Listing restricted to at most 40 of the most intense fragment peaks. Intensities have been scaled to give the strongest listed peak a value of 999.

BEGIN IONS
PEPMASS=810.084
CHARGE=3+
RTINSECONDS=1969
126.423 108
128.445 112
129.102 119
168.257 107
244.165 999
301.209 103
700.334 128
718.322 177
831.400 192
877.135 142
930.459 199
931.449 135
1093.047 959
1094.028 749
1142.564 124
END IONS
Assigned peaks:
| m/z | ion |
|---|---|
| 244.165 | y2+ +PK |
| 718.322 | b6+ |
| 831.400 | b7+ +L |
| 930.459 | b8+ +V |
| 1093.047 | b19++ |
| 129.102 | y1-H2O+ |
Assignment: ERYPGDLVLVDLDAEERVDPK, probability 0.60
Observed mass: 2427.230 Da

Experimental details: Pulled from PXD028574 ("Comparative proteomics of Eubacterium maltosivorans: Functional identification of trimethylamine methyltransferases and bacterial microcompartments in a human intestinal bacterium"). Sample source (organism): Eubacterium maltosivorans. Recorded for this sample: material: cells; medium: basal medium with 2.5 g/L peptone and 2.5 g/L yeast extract; treatment: betaine; dose: 20 mM; time: late exponential phase. The protease used was trypsin. Data were collected with HCD fragmentation on Orbitrap Exploris 480.